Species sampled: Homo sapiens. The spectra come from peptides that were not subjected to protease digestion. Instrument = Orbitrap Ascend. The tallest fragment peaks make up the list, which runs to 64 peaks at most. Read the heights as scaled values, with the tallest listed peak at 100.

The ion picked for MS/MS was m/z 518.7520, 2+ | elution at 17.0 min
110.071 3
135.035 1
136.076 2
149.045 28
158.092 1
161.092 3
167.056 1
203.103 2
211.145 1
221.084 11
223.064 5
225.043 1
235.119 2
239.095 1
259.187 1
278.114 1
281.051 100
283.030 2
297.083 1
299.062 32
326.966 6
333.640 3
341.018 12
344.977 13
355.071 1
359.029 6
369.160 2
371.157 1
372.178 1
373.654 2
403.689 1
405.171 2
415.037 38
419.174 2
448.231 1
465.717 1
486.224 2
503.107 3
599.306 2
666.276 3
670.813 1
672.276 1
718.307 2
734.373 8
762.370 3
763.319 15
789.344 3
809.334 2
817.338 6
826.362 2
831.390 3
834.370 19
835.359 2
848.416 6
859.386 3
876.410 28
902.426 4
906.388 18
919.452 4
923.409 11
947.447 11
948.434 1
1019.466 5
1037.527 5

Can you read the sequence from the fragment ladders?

A neutral mass of 1035.489 Da follows from the precursor at m/z 518.7520 with charge 2+.

y fragments, read from the C-terminus, starting with one water and one proton (19.018):
y2 161.092: +142.074 = tentatively A + A
y? 826.362: +665.270 = an unassigned stretch
y? 923.409: +97.047 = P
Going from the last y ion to the whole peptide (MH+): 113.09 = L/I

b ions read from the N-terminal end; the starting point is a proton (1.007):
b2 211.145: +210.138 = a gap that fits L/I + P (order open)
b? 599.306: +388.161 = an unassigned stretch
b? 762.370: +163.064 = Y
b? 876.410: +114.040 = N
b? 947.447: +71.037 = A
From the last b ion up to MH+ less water: 71.04 = A

So far the sequence reads LP<388.161>YNAA, with masses in place of the unread parts. Each L may be isoleucine.

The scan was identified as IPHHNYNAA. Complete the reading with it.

The gap of 388.161 is HHN, calculated 388.161.
The peptide's calculated mass is 1035.489 Da.

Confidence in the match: 99%
Assignments: immonium H at 110.071, immonium Y at 136.076, y2 at 161.092, b2 at 211.145, PHH internal at 372.178, y7-NH3^2 at 405.171, b8-NH3^2 at 465.717, PHHN internal at 486.224, b5 at 599.306, y6-NH3 at 672.276, a6 at 734.373, b6 at 762.370, y7-NH3 at 809.334, y7 at 826.362, a7 at 848.416, b7-NH3 at 859.386, b7 at 876.410, y8-NH3 at 906.388, a8 at 919.452, y8 at 923.409, b8 at 947.447